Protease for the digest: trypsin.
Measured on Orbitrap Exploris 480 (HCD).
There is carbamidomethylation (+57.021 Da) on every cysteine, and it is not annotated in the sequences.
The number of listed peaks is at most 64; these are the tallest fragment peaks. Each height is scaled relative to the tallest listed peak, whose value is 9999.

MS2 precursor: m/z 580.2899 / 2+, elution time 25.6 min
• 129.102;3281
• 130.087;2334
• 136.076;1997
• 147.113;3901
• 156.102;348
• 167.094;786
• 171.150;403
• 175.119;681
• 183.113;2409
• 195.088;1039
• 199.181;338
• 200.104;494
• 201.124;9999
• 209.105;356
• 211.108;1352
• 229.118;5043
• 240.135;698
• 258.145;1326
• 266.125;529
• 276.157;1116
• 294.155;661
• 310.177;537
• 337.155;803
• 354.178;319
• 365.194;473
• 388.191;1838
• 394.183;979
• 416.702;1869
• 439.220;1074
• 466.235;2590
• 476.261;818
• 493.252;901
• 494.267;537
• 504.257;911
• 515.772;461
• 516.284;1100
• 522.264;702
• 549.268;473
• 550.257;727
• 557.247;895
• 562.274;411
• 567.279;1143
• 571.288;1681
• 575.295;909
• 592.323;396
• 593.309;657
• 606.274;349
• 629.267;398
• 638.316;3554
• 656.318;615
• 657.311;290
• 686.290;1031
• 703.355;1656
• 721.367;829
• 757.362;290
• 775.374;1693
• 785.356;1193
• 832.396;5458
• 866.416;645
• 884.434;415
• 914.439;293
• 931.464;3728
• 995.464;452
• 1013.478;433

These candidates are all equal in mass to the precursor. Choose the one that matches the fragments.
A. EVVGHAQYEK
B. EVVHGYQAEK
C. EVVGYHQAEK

The answer is EVVGHAQYEK, option A. Matched b and y fragment ions: 18 for A, 12 for B and 12 for C.

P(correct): 0.99
Explained peaks: 147.113 -> y1, 276.157 -> y2, 439.220 -> y3, 567.279 -> y4, 638.316 -> y5, 775.374 -> y6, 388.191 -> y6^2+, 832.396 -> y7, 416.702 -> y7^2+, 931.464 -> y8, 466.235 -> y8^2+, 515.772 -> y9^2+, 229.118 -> b2, 522.264 -> b5, 593.309 -> b6, 721.367 -> b7, 884.434 -> b8, 1013.478 -> b9, 129.102 -> y1-H2O, 130.087 -> y1-NH3, 258.145 -> y2-H2O, 549.268 -> y4-H2O, 550.257 -> y4-NH3, 757.362 -> y6-H2O, 914.439 -> y8-NH3, 211.108 -> b2-H2O, 310.177 -> b3-H2O, 504.257 -> b5-H2O, 575.295 -> b6-H2O, 703.355 -> b7-H2O, 866.416 -> b8-H2O, 995.464 -> b9-H2O, 201.124 -> a2, 571.288 -> precursor-H2O^2+, 167.094 -> internal GH-CO, 195.088 -> internal GH, 200.104 -> internal AQ, 209.105 -> internal HA, 266.125 -> internal GHA, 294.155 -> internal VGH, 365.194 -> internal VGHA, 394.183 -> internal GHAQ, 136.076 -> Y immonium